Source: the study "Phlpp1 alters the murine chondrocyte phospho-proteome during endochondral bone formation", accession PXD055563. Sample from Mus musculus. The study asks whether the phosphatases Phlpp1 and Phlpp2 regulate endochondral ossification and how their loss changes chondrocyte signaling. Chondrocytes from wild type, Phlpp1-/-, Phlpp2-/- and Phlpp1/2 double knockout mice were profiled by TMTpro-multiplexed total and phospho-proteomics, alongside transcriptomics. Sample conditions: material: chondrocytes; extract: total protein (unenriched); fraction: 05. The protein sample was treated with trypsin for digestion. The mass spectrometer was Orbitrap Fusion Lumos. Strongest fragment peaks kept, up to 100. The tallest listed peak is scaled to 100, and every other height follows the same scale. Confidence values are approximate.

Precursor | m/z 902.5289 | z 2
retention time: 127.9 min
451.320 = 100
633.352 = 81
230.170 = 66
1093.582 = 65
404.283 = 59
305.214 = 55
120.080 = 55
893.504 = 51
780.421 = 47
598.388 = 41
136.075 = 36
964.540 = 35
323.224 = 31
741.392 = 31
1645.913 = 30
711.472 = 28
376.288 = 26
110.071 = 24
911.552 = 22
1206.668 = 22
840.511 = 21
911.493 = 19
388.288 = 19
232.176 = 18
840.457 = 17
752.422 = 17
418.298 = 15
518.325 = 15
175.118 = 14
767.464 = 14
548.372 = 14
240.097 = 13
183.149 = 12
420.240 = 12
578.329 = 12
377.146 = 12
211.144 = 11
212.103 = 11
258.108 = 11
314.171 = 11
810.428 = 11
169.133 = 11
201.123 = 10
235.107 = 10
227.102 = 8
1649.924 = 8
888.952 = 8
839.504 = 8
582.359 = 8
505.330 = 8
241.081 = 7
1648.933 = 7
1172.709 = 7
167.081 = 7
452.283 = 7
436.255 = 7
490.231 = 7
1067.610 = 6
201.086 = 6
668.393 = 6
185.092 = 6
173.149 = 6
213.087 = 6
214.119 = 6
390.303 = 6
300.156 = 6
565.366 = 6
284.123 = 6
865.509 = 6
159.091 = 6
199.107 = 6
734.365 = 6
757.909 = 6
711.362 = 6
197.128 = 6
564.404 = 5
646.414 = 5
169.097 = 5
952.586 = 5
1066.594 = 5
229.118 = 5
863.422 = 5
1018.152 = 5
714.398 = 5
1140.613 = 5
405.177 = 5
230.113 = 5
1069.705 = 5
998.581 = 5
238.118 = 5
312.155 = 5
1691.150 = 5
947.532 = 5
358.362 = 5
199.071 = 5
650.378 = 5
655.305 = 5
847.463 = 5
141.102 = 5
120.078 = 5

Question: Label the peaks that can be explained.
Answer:
451.320 y1
598.388 y2
711.472 y3
840.511 y4
911.552 y5
404.283 b1
518.325 b2
633.352 b3
780.421 b4
893.504 b5
964.540 b6
1093.582 b7
1206.668 b8
376.288 a1
752.422 a4
865.509 a5
201.086 int. AE
314.171 int. LAE
377.146 int. NDF
490.231 int. NDFL
120.080 immonium F
305.214 whole tag

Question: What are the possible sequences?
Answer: (+304.21)-VNDFLAEIFK(+304.21) - very strong, 99%